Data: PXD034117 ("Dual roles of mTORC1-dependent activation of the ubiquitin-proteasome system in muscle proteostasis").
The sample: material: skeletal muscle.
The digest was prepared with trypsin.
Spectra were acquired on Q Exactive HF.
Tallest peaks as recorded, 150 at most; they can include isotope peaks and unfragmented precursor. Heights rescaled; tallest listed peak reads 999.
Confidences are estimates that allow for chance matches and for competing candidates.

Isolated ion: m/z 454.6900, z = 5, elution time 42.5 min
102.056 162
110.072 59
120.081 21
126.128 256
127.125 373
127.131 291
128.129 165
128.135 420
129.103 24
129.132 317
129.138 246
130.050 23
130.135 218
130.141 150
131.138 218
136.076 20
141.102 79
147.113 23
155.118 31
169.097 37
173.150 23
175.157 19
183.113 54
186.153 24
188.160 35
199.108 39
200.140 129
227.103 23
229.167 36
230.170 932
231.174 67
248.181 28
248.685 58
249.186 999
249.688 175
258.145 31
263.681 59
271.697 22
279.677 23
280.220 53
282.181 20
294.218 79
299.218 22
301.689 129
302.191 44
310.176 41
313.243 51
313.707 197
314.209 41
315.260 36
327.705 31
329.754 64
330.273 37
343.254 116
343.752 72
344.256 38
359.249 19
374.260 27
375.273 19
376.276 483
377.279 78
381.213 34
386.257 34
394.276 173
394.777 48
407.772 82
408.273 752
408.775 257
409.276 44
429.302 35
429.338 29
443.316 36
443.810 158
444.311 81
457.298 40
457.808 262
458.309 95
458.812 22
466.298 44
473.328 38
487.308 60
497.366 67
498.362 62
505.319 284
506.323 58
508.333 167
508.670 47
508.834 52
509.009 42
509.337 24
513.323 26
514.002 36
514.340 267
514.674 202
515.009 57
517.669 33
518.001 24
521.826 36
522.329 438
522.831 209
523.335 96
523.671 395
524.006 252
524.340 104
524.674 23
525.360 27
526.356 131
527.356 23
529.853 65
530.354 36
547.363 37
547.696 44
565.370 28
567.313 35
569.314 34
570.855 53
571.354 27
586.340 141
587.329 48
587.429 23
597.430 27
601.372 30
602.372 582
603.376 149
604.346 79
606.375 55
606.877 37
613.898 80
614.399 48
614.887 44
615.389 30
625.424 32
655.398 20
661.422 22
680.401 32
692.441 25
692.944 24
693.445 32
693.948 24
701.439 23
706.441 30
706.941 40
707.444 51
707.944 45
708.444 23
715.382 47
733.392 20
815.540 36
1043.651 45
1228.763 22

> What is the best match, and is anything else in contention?
[+229.1629]-K[+229.1629]VEVEPAK[+229.1629]VPEK[+229.1629] (90%)

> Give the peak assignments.
376.276	y1
505.319	y2
602.372	y3
301.689	y3^2
701.439	y4
529.853	y5^2
565.370	y6^2
613.898	y7^2
587.429	b1
294.218	b1^2
815.540	b3
408.273	b3^2
457.808	b4^2
1043.651	b5
522.329	b5^2
570.855	b6^2
606.375	b7^2
523.671	b8^3
359.249	y1-NH3
487.308	y2-H2O
513.323	b5-H2O^2
526.356	int(PAK[+229.1629])
625.424	int(PAK[+229.1629]V)
655.398	int(EPAK[+229.1629])
102.056	Imm-E
230.170	intact tag
126.128	reporter
127.125	reporter
127.131	reporter
128.129	reporter
128.135	reporter
129.132	reporter
129.138	reporter
130.135	reporter
130.141	reporter
131.138	reporter
231.174	intact tag 13C
302.191	y3^2 13C
377.279	y1 13C
408.775	b3^2 13C
409.276	b3^2 13C2
458.309	b4^2 13C
458.812	b4^2 13C2
506.323	y2 13C
522.831	b5^2 13C
523.335	b5^2 13C2
524.006	b8^3 13C
524.340	b8^3 13C2
524.674	b8^3 13C3
527.356	int(PAK[+229.1629]) 13C
530.354	y5^2 13C
571.354	b6^2 13C
603.376	y3 13C
606.877	b7^2 13C
614.399	y7^2 13C

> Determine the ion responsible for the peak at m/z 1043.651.
m/z 1043.651 is identified as b5, representing the first 5 residues (KVEVE), charge 1+.

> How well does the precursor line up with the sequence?
The m/z should be 454.6918 in theory, so the error is -4.1 ppm.

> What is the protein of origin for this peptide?
Titin (Ttn, A2ASS6), residues 10424 to 10435.

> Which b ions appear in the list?
b1, b3, b4, b5, b6, b7 and b8.